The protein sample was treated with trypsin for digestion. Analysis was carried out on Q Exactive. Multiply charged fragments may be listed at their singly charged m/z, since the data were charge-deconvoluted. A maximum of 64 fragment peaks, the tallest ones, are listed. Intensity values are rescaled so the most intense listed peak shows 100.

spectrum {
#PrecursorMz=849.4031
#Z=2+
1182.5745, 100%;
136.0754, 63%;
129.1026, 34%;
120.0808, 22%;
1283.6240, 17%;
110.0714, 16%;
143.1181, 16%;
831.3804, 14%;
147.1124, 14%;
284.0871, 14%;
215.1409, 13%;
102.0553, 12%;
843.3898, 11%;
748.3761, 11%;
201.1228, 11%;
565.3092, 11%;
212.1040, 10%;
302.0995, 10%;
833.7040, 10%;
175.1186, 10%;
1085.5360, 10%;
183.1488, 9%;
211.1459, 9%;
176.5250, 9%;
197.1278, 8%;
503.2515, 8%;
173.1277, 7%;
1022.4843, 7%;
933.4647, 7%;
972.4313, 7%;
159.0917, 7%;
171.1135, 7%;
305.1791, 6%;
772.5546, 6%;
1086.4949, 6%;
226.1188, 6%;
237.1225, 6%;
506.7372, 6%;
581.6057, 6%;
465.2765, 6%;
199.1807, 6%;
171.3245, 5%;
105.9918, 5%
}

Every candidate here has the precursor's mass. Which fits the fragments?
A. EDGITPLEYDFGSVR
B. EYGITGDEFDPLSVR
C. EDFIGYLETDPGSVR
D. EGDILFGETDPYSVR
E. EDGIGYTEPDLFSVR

Answer: A
b and y ions that find a matching peak: 8 for A, 1 for B, 1 for C, 3 for D and 3 for E.

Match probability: 99%
Annotated peaks:
102.0553	a1
120.0808	immonium F
136.0754	immonium Y
143.1181	int. GI-CO
171.1135	int. GI
175.1186	y1
183.1488	int. PL-CO
211.1459	int. PL
284.0871	b3-H2O
302.0995	b3
503.2515	int. PLEY
565.3092	y5
843.3898	y7
972.4313	y8
1085.5360	y9
1182.5745	y10
1283.6240	y11